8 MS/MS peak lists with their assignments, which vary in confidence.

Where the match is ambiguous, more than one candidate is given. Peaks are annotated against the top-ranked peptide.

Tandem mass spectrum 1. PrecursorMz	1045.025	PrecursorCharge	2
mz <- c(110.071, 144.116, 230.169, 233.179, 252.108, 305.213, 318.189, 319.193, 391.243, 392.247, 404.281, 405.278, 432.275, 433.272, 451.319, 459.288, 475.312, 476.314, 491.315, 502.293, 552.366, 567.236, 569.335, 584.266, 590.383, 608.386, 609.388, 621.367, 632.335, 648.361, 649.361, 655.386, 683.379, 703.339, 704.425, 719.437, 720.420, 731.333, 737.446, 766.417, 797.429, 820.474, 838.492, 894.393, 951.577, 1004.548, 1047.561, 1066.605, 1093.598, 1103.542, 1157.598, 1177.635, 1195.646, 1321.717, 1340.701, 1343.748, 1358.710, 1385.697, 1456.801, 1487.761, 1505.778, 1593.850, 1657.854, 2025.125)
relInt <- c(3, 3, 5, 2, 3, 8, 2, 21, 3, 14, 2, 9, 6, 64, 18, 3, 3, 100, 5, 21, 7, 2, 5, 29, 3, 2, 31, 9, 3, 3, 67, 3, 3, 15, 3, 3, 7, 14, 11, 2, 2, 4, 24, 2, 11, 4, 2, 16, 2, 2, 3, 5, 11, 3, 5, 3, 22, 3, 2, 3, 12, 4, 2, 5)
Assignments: 451.319 (y1) | 552.366 (y2) | 609.388 (y3) | 737.446 (y4) | 838.492 (y5) | 951.577 (y6) | 1066.605 (y7) | 1195.646 (y8) | 1358.710 (y9) | 1505.778 (y10) | 433.272 (b1) | 584.266 (b2) | 731.333 (b3) | 894.393 (b4) | 719.437 (y4-H2O) | 720.420 (y4-NH3) | 1177.635 (y8-H2O) | 1340.701 (y9-H2O) | 1487.761 (y10-H2O) | 567.236 (b2-NH3) | 405.278 (a1) | 703.339 (a3) | 305.213 (tag ion)
Likeliest peptide: [+304.2071]-QC[+47.9847]FYEDITQGTK[+304.2071] 0.40; alternatively anything else 0.60
Measured neutral mass: 2088.035 Da

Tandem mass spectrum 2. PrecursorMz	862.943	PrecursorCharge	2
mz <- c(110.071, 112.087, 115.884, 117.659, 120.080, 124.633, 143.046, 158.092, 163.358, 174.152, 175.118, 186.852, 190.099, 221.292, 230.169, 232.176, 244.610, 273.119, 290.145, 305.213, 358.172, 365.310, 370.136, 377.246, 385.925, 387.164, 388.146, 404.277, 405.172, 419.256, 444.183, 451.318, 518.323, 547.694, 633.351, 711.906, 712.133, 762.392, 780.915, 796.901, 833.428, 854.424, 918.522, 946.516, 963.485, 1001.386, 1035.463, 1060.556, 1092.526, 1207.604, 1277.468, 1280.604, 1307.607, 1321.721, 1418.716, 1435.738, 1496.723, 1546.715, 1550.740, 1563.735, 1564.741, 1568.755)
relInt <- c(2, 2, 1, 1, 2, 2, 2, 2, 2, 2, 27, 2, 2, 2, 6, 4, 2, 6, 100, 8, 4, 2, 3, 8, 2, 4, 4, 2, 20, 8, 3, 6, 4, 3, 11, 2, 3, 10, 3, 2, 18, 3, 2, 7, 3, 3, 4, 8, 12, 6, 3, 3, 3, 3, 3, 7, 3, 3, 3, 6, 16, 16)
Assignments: 175.118 (y1) | 290.145 (y2) | 405.172 (y3) | 963.485 (y8) | 1092.526 (y9) | 419.256 (b1) | 518.323 (b2) | 633.351 (b3) | 762.392 (b4) | 833.428 (b5) | 946.516 (b6) | 1060.556 (b7) | 1435.738 (b10) | 158.092 (y1-NH3) | 273.119 (y2-NH3) | 387.164 (y3-H2O) | 388.146 (y3-NH3) | 1418.716 (b10-NH3) | 918.522 (a6) | 854.424 (precursor-NH3++) | 112.087 (R-NH3 immonium) | 120.080 (F immonium) | 305.213 (tag ion)
Likeliest peptide: [+304.2071]-NVDEAINFIN[+0.9840]DR 0.99
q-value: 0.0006; Measured neutral mass: 1723.871 Da

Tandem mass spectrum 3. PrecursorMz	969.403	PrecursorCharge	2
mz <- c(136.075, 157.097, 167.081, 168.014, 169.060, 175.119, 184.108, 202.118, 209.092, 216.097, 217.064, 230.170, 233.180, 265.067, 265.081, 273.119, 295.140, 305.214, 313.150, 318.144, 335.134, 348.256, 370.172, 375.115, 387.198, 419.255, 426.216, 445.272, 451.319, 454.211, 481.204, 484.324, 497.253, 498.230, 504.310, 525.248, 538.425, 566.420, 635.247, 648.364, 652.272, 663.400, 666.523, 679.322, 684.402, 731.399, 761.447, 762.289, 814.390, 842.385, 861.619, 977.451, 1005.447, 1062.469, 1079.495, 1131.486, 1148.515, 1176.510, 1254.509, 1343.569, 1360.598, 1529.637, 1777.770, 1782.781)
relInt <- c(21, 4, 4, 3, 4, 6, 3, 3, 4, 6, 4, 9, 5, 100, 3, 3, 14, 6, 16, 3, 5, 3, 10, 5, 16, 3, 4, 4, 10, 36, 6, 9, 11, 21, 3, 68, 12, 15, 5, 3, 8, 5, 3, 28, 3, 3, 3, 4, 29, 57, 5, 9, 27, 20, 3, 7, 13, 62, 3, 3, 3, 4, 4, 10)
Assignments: 168.014 (y1) | 265.067 (y2) | 762.289 (y7) | 454.211 (b1) | 525.248 (b2) | 679.322 (b4) | 842.385 (b5) | 1005.447 (b6) | 1062.469 (b7) | 1176.510 (b8) | 1360.598 (b10) | 375.115 (y3-H2O) | 1343.569 (b10-NH3) | 426.216 (a1) | 497.253 (a2) | 814.390 (a5) | 977.451 (a6) | 1148.515 (a8) | 216.097 (SQ internal) | 273.119 (SQG internal) | 295.140 (PSQ-H2O internal) | 313.150 (PSQ internal) | 318.144 (PGY internal) | 335.134 (YGN internal) | 370.172 (PSQG internal) | 481.204 (PGYY internal) | 498.230 (PSQGQ internal) | 652.272 (PGYYGN internal) | 136.075 (Y immonium) | 305.214 (tag ion)
Likeliest peptide: [+304.2071]-C[+45.9877]APGYYGNPSQGQPC[+45.9877] 0.90
Measured neutral mass: 1936.791 Da

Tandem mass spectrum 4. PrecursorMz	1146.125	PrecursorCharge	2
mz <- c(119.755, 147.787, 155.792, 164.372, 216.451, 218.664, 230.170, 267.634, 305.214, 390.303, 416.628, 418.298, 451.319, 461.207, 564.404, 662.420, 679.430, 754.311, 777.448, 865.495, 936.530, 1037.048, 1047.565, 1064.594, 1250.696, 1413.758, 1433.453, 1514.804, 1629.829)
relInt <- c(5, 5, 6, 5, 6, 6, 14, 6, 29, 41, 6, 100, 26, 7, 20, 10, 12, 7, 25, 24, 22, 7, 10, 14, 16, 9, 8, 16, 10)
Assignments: 451.319 (y1) | 564.404 (y2) | 679.430 (y3) | 865.495 (y5) | 936.530 (y6) | 1064.594 (y7) | 1250.696 (y9) | 1413.758 (y10) | 1514.804 (y11) | 1629.829 (y12) | 418.298 (b1) | 662.420 (b3) | 777.448 (b4) | 1047.565 (y7-NH3) | 390.303 (a1) | 305.214 (tag ion)
Likeliest peptide: [+304.2071]-LPFN[+0.9840]TYSVQAGEDLK[+304.2071] 0.90
Measured neutral mass: 2290.235 Da

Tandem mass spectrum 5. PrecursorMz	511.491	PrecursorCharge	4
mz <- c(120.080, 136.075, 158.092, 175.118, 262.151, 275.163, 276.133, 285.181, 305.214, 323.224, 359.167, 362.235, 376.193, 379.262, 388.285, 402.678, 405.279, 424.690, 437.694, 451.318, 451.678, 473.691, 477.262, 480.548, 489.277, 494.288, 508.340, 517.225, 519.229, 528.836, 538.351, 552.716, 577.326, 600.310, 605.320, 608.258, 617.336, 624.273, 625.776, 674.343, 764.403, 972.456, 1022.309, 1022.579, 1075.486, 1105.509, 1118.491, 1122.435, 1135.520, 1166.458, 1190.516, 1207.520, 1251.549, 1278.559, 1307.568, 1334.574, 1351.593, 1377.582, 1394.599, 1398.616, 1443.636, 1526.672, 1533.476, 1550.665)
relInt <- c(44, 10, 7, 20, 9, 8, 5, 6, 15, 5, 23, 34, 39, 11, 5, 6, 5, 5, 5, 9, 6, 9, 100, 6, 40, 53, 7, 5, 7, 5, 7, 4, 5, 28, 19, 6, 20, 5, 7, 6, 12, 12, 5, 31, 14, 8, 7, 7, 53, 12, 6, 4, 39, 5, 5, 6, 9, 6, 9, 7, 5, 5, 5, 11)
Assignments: nothing assigned
Likeliest peptide: no confident match
Measured neutral mass: 2041.935 Da

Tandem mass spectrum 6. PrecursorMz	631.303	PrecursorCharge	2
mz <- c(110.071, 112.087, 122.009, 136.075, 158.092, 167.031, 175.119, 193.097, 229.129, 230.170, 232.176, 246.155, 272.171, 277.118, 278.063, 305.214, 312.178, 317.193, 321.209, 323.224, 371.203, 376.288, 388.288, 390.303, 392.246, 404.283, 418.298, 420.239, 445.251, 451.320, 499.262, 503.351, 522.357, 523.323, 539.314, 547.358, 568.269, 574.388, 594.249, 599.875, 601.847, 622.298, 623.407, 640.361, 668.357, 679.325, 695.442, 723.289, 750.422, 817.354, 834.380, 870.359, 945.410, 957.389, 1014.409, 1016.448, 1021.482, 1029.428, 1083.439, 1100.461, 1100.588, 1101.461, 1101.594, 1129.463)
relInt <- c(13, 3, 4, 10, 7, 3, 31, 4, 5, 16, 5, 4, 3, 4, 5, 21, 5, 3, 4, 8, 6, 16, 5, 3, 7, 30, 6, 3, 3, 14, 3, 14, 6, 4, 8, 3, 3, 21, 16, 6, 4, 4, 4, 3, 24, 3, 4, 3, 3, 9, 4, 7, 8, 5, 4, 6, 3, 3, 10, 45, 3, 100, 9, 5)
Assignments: 175.119 (y1) | 246.155 (y2) | 317.193 (y3) | 445.251 (y4) | 594.249 (y5) | 723.289 (y6) | 870.359 (y7) | 392.246 (b1) | 539.314 (b2) | 668.357 (b3) | 817.354 (b4) | 945.410 (b5) | 1016.448 (b6) | 158.092 (y1-NH3) | 229.129 (y2-NH3) | 640.361 (a3) | 622.298 (precursor-H2O++) | 112.087 (R-NH3 immonium) | 305.214 (tag ion)
Likeliest peptide: [+304.2071]-SFEC[+45.9877]QAAR 0.90
Measured neutral mass: 1260.591 Da

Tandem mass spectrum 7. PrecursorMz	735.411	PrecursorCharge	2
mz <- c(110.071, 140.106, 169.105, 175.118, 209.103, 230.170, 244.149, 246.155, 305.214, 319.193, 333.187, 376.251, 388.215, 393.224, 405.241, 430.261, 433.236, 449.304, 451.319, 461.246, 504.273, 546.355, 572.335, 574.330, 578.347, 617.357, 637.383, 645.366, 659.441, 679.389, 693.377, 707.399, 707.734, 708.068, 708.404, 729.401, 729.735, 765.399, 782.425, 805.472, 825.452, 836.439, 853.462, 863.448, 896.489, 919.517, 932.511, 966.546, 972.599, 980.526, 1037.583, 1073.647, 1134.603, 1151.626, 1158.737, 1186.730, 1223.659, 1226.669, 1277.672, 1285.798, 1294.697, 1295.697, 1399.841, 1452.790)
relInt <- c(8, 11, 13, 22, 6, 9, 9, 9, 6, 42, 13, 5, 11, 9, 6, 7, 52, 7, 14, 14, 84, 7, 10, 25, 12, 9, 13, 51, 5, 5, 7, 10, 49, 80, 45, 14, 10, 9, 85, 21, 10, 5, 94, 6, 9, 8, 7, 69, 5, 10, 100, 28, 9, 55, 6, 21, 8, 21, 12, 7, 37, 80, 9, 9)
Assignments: 175.118 (y1) | 246.155 (y2) | 333.187 (y3) | 461.246 (y4) | 574.330 (y5) | 980.526 (y9) | 896.489 (b6) | 1295.697 (b10) | 863.448 (y8-H2O) | 572.335 (b3-NH3) | 110.071 (H immonium) | 305.214 (tag ion)
Likeliest peptide: [+304.2071]-QGVGHP[+15.9949]IQSAR 0.45; alternatively [+304.2071]-QGVGH[+15.9949]PIQSAR 0.20; alternatively anything else 0.35
Localization is not certain.
Measured neutral mass: 1468.807 Da

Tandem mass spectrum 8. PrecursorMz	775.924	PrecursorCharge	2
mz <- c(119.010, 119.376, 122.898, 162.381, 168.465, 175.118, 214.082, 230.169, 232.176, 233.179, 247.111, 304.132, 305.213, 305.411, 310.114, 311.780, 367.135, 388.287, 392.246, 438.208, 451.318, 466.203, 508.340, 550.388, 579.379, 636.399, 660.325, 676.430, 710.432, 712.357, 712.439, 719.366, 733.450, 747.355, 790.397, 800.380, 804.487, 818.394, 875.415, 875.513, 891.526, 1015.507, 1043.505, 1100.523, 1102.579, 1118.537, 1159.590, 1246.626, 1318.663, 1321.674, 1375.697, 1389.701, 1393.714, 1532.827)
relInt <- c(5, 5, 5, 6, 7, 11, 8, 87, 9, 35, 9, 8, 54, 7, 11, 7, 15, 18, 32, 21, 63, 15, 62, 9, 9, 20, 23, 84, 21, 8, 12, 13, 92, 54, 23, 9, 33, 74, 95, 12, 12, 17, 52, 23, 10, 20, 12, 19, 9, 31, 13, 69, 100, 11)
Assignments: 451.318 (y1) | 508.340 (y2) | 579.379 (y3) | 676.430 (y4) | 733.450 (y5) | 804.487 (y6) | 891.526 (y7) | 1102.579 (y10) | 1159.590 (y11) | 392.246 (b1) | 660.325 (b5) | 747.355 (b6) | 818.394 (b7) | 875.415 (b8) | 1043.505 (b10) | 1100.523 (b11) | 800.380 (b7-H2O) | 719.366 (a6) | 790.397 (a7) | 1015.507 (a10) | 305.213 (tag ion)
Likeliest peptide: [+304.2071]-SGD[-18.0106]GGSAGPAGK[+304.2071] 0.85; alternatively anything else 0.15
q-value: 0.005; Measured neutral mass: 1549.833 Da

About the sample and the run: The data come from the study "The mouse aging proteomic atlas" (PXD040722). Organism: Mus musculus. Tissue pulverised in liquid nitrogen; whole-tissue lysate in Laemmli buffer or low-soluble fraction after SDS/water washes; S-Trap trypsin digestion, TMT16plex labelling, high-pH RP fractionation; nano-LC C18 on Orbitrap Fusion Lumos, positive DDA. The digestion used trypsin. Run on Orbitrap Fusion Lumos.